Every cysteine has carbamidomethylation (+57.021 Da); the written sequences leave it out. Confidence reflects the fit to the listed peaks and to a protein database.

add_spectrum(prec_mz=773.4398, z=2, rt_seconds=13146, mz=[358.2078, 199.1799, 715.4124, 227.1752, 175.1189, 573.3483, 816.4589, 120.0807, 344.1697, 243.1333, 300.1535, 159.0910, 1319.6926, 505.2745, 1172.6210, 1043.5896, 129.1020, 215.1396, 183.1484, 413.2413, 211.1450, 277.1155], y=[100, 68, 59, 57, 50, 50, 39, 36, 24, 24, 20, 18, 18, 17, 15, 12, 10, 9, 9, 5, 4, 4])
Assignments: {"y3 +PNK": 358.2078, "y4 +F": 505.2745, "y6 +PL": 715.4124, "y7 +T": 816.4589, "y9 +NL": 1043.5896, "y10 +E": 1172.6210, "y11 +F": 1319.6926, "b2 +IL": 227.1752, "y1-H2O": 129.1020, "a2": 199.1799, "int PL-CO": 183.1484, "int PL": 211.1450, "int LT": 215.1396, "int FE": 277.1155, "imm F": 120.0807}
Interpretation: ILFENLTPLFPNK [99%]
Error: +3.1 ppm; Bond coverage: 7 of 12; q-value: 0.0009; Residues whose order the peaks leave open: N5-L6, P8-L9, P11-K13

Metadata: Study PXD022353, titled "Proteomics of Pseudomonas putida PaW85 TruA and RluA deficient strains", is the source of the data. Source organism: Pseudomonas putida KT2440. Experimental condition: strain: PaW85 (KT2440 isogenic); material: whole cells; genotype: wild type; medium: M9 glucose + casamino acids; time: mid-log phase. Protein cleavage by trypsin. Acquired on LTQ Orbitrap XL.